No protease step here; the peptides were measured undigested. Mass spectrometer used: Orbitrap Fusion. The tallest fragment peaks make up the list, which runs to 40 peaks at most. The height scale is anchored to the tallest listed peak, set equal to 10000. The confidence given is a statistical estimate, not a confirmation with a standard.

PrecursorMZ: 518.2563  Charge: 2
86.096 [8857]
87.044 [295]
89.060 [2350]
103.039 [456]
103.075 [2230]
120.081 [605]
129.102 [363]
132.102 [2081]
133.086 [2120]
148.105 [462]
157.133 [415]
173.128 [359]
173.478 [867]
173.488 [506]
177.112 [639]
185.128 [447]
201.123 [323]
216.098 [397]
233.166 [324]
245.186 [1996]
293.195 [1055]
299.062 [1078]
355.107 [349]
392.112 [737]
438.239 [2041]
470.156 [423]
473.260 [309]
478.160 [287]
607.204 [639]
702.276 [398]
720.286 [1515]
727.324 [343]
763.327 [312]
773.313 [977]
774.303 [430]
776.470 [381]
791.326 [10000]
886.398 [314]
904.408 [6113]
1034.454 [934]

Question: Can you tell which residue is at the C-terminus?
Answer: Leucine or isoleucine (L/I)

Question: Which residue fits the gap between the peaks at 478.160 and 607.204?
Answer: The gap amounts to 129.044; the matching residue is glutamate (E) at residue mass 129.043.

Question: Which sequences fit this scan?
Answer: SQM(ox)DELALL
Estimated probability: 99%

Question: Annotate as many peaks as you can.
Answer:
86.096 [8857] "imm L/I"
87.044 [295] "?"
89.060 [2350] "?"
103.039 [456] "?"
103.075 [2230] "?"
120.081 [605] "?"
129.102 [363] "?"
132.102 [2081] "y1"
133.086 [2120] "?"
148.105 [462] "?"
157.133 [415] "internal LA-28"
173.128 [359] "?"
173.478 [867] "?"
173.488 [506] "?"
177.112 [639] "?"
185.128 [447] "internal LA"
201.123 [323] "?"
216.098 [397] "b2"
233.166 [324] "?"
245.186 [1996] "y2"
293.195 [1055] "?"
299.062 [1078] "?"
355.107 [349] "?"
392.112 [737] "internal M(ox)DE"
438.239 [2041] "?"
470.156 [423] "?"
473.260 [309] "?"
478.160 [287] "b4"
607.204 [639] "b5"
702.276 [398] "b6-18"
720.286 [1515] "b6"
727.324 [343] "b7-64"
763.327 [312] "a7"
773.313 [977] "b7-18"
774.303 [430] "b7-17"
776.470 [381] "?"
791.326 [10000] "b7"
886.398 [314] "b8-18"
904.408 [6113] "b8"
1034.454 [934] "?"

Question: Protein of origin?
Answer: Protein RRP5 homolog (PDCD11, Q14690), residues 425 to 433.